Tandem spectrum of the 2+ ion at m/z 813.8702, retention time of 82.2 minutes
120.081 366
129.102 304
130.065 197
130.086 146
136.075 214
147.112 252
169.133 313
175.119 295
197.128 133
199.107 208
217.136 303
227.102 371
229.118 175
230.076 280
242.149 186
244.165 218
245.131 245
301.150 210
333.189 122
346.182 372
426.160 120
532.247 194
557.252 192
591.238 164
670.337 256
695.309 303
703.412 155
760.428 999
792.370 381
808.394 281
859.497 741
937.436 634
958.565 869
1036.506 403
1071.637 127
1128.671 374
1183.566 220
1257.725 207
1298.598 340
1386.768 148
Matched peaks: 120.081: imm. F, 136.075: imm. Y, 175.119: y1, 230.076: b3, 346.182: y4, 426.160: b5-H2O, 532.247: y6, 591.238: b6, 695.309: y7, 808.394: y8, 937.436: y9, 1036.506: y10, 1183.566: y11, 1298.598: y12
Best hit: GGDVDFVELYADGGGR
Estimated probability: 99%
PTMs: none
Error: -3.9 ppm
Cleavages seen: 10 of 15
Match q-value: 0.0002
Stretches of unproven order: G1-D3, A11-D12

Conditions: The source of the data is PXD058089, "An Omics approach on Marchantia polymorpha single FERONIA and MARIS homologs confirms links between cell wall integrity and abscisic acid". organism=Marchantia polymorpha. The sample: run type: fraction series; material: thallus with rhizoids; pooled conditions: Tak-1, Tak-2, Mpfer-1, Mpmri-1; extract: strong cation exchange fractionation; fraction: SCX fraction 6. Proteolysis: trypsin. Setup: Q Exactive Plus, HCD.